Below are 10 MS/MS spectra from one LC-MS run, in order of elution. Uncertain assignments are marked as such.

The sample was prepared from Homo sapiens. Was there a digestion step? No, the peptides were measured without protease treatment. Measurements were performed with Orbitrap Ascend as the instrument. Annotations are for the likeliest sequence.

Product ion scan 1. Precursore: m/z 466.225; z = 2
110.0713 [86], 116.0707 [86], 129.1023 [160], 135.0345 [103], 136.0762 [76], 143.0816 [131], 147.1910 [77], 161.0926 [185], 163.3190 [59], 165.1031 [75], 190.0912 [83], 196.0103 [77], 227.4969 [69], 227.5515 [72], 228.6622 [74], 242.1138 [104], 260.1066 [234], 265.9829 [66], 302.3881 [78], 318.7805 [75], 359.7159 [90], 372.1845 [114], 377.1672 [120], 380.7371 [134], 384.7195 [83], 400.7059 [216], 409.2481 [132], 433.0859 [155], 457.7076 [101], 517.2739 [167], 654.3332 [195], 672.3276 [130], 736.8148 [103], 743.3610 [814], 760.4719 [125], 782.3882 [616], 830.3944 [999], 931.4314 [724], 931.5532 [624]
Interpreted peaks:
672.3276: y5
743.3610: y6 +A
372.1845: y6²⁺
830.3944: y7 +S
517.2739: b5
654.3332: b6 +H
782.3882: b7 +Q
260.1066: y2-H2O
242.1138: b3-H2O
161.0926: a2
457.7076: precursor-NH3²⁺
110.0713: Imm-H
Assignment: TSATRHQM
ID confidence: 98%
Protein's organism: Homo sapiens

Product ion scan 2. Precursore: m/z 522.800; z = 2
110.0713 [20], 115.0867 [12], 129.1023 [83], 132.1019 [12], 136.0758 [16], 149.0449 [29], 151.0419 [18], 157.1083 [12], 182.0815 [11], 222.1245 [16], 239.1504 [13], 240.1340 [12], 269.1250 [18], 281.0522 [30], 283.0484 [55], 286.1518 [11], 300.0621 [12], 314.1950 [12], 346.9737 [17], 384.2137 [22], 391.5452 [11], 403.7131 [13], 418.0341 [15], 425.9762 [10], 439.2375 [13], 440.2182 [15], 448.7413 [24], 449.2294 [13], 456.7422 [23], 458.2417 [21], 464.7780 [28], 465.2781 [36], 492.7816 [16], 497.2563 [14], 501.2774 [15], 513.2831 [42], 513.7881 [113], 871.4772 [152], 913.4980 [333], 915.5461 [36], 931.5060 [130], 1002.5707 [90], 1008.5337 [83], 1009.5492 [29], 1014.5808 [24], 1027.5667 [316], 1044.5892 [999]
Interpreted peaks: nothing assigned
Assignment: no confident match

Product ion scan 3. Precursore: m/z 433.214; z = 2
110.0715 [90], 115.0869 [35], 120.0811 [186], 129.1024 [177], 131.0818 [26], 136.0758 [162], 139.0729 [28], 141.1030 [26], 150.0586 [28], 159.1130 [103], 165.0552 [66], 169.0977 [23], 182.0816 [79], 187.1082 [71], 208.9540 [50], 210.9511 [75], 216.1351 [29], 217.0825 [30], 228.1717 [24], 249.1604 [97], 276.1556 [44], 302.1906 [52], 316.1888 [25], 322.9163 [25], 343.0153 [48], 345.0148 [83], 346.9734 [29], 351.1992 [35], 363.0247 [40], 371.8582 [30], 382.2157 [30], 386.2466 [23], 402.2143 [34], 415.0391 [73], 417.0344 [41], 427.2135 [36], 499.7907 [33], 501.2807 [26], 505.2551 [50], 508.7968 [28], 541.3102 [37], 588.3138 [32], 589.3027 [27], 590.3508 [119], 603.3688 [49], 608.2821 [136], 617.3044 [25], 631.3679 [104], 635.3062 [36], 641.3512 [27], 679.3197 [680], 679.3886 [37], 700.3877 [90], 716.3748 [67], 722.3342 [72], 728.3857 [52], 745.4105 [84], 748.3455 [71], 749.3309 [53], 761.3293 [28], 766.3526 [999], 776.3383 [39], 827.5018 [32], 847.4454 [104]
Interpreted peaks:
150.0586: y1 +M
608.2821: y5
679.3197: y6 +A
766.3526: y7 +S
187.1082: b2 +VS
501.2807: b5 +ASR
588.3138: b6 +S
716.3748: b7 +Q
748.3455: y7-H2O
749.3309: y7-NH3
169.0977: b2-H2O
159.1130: a2
Assignment: VSASRSQM
ID confidence: 95%
Protein's organism: Homo sapiens

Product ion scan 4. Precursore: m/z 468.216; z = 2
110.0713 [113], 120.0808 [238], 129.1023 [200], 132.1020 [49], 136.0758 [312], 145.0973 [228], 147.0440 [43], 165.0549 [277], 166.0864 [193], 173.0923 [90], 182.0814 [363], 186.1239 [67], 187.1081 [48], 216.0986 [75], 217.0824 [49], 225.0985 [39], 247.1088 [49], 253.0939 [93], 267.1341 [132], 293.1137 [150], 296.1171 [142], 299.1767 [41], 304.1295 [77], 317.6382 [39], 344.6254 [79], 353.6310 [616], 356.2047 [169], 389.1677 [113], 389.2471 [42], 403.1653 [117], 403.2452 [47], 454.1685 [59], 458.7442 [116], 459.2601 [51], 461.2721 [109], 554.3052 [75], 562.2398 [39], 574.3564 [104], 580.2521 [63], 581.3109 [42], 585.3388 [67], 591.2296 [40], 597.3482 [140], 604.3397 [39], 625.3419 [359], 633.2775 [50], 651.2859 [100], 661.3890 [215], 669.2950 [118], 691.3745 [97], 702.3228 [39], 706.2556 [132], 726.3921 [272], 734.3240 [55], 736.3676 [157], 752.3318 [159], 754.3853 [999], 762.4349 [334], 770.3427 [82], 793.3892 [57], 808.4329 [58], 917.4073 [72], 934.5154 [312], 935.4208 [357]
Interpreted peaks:
166.0864: y1 +F
267.1341: y2 +T
216.0986: b2 +SQ
669.2950: b7
770.3427: b8 +T
702.3228: y7-H2O
580.2521: b6-H2O
651.2859: b7-H2O
752.3318: b8-H2O
935.4208: precursor
110.0713: Imm-H
120.0808: Imm-F
Assignment: SQHGSTATF
ID confidence: 65%
Could also be: something else (confidence 35%)

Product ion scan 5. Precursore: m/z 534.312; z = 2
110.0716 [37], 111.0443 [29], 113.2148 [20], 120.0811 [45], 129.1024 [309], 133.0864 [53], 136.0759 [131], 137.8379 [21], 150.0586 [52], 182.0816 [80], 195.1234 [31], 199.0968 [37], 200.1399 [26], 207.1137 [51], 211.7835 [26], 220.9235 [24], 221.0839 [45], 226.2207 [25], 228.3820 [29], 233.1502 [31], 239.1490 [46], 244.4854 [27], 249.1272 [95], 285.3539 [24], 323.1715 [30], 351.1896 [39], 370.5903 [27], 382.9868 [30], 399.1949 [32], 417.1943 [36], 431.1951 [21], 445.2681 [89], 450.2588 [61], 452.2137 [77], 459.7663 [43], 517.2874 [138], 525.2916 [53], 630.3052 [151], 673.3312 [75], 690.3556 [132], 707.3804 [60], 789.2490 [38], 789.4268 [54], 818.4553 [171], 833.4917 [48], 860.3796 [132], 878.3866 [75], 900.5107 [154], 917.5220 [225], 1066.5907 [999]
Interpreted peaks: nothing assigned
Assignment: unknown

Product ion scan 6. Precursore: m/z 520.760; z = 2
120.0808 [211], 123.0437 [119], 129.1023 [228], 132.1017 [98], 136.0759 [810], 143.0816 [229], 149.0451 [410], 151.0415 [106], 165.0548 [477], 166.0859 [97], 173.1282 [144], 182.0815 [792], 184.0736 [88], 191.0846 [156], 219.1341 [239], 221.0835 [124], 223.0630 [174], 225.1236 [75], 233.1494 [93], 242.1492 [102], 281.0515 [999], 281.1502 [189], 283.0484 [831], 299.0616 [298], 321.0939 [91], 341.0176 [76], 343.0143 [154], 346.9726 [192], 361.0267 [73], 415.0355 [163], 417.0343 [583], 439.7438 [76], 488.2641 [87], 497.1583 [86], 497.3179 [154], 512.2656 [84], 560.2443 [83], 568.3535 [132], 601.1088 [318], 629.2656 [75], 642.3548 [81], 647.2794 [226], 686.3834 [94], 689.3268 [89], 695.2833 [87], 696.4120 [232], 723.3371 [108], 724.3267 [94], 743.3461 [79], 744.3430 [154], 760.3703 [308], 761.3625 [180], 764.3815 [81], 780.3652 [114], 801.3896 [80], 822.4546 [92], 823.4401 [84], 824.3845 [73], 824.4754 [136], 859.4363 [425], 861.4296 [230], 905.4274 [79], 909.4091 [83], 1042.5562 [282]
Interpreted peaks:
182.0815: y1 +Y
281.1502: y2 +V
560.2443: b5
647.2794: b6 +S
760.3703: b7 +L
859.4363: b8 +V
629.2656: b6-H2O
743.3461: b7-NH3
136.0759: Imm-Y
Assignment: AKDMNSLVY
ID confidence: 80%
Could also be: something else (confidence 20%)

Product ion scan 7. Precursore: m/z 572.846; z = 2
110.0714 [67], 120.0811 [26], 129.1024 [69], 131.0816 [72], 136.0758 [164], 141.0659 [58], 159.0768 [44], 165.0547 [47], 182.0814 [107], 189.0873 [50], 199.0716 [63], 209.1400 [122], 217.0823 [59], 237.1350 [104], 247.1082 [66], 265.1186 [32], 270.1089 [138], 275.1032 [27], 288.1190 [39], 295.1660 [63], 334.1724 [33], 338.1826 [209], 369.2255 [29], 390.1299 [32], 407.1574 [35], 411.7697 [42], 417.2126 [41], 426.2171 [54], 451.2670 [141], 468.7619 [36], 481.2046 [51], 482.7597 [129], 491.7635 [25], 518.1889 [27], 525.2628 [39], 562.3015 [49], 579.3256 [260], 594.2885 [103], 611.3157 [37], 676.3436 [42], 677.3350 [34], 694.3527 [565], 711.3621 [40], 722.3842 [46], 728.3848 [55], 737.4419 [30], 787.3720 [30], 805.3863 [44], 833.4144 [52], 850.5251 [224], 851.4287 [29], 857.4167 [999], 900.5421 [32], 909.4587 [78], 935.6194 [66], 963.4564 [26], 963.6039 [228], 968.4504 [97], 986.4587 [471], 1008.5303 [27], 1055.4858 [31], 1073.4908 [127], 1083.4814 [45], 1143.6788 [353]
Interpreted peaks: nothing assigned
Assignment: unassigned
Some peaks fit a peptide that may have been co-isolated: ASEYDQIRY, charge 2, m/z 572.77; its peaks: b2 159.0768, y1 182.0814, b3 288.1190, y2 338.1826, y3 451.2670, y4 579.3256, y5 694.3527, y6 857.4167, b8 963.4564, y7 986.4587, y8 1073.4908

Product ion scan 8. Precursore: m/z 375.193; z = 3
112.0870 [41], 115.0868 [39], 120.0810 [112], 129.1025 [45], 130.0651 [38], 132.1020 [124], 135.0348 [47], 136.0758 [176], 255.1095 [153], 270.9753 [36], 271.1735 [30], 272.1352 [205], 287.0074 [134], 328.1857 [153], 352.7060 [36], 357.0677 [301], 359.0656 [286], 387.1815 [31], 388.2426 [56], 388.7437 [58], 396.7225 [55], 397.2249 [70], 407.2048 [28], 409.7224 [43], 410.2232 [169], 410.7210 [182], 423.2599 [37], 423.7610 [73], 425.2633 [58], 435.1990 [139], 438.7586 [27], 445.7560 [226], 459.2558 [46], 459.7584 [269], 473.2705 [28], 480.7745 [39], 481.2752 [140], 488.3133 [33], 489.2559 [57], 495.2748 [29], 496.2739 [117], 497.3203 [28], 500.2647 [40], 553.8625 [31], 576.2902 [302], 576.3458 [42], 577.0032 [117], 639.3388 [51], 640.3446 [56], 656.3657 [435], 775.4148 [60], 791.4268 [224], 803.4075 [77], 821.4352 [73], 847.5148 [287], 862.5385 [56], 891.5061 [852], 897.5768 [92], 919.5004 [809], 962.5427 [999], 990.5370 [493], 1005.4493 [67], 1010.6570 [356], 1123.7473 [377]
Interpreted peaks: nothing assigned
Assignment: no confident match

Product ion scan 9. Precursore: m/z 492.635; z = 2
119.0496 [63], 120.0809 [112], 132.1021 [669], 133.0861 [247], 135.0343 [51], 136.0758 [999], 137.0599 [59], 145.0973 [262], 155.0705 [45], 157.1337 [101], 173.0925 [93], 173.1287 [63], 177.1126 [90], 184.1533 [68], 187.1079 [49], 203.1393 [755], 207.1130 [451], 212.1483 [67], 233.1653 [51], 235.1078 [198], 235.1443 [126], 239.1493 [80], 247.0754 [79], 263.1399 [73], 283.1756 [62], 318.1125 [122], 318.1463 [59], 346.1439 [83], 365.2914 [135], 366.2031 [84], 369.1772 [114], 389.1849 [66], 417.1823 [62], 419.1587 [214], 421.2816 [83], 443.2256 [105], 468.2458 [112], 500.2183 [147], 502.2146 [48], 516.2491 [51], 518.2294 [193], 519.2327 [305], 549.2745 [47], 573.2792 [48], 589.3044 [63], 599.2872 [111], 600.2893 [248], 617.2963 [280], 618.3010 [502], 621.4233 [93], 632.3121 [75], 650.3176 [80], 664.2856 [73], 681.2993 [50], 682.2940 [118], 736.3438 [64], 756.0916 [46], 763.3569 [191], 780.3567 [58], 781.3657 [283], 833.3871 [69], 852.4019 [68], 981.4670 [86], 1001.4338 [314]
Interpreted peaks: nothing assigned
Assignment: unassigned
Some peaks fit a peptide that may have been co-isolated: TAMDVVYAL, charge 2, m/z 491.75; its peaks: y1 132.1021, b2 173.0925, y2 203.1393, y3 366.2031, b4 419.1587, b5 518.2294, b6 617.2963, b7 780.3567

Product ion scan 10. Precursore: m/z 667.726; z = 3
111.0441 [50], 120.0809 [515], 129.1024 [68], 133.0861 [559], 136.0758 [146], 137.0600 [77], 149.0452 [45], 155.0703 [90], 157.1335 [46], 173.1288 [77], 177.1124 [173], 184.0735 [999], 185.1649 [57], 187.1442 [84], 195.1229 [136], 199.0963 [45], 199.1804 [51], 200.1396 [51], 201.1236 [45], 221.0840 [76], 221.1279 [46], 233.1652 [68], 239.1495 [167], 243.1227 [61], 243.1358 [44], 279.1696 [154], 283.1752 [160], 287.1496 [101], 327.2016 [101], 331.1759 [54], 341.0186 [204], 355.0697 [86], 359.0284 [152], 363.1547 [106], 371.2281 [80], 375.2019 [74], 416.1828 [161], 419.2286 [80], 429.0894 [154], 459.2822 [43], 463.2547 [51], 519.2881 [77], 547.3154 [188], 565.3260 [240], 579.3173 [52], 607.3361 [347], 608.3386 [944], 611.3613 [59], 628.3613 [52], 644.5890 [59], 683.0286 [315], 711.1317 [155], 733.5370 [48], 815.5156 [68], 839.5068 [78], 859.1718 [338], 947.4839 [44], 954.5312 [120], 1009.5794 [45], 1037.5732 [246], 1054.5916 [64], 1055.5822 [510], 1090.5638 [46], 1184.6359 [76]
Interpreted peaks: nothing assigned
Assignment: no confident match